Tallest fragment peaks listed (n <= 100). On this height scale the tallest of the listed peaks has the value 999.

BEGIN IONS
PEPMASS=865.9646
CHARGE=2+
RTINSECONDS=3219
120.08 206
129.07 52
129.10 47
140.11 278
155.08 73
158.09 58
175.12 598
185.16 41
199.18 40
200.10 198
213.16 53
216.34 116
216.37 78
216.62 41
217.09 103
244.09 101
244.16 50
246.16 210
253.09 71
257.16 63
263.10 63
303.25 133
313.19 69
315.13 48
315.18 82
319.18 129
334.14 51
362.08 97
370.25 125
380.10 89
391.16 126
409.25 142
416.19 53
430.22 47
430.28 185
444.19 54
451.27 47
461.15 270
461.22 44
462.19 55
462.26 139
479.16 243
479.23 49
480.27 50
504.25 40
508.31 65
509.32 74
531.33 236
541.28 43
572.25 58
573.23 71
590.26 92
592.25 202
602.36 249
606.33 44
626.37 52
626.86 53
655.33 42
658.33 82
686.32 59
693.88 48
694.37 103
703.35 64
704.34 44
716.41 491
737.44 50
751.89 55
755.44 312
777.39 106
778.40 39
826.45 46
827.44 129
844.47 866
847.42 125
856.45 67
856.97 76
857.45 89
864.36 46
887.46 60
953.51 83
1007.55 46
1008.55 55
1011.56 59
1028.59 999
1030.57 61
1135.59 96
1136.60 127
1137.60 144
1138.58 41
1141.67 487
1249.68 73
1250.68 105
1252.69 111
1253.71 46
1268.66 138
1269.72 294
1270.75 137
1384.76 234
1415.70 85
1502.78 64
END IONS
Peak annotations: y1 175.12, y2 246.16, y3 430.28, y4 531.33, y5 602.36, y6 716.41, y7 844.47, y8 1028.59, y9 1141.67, y11 1384.76, b2 129.07, b3 200.10, b6 590.26, b8 887.46, y1-NH3 158.09, y7-H2O 826.45, y7-NH3 827.44, y8-NH3 1011.56, y10-NH3 1252.69, y10-H2O++ 626.37, y10-NH3++ 626.86, b5-H2O 444.19, b6-H2O 572.25, b6-NH3 573.23, b7-NH3 686.32, precursor-H2O++ 856.97, precursor-NH3++ 857.45, int. DQ 244.09, int. FD 263.10, int. K(prop)Q 313.19, int. AFD 334.14, int. FDQ 391.16, int. FDQL 504.25, immonium F 120.08
Likeliest peptide: AGAFDQLK(prop)QNATK(prop)AR (90%)
Precursor mass error: +2.0 ppm
Cleavages seen: 12 of 14
Organism: Homo sapiens
Measured neutral mass: 1729.915 Da
Order taken from the database: A1-G2, D5-Q6

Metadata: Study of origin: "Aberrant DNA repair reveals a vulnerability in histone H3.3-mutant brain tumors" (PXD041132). The biological material was derived from Homo sapiens. Sample conditions: strain: U2OS; material: cells (histone gel bands from total extract). Proteins were proteolysed with trypsin. Instrument and fragmentation method: Q Exactive HF, HCD.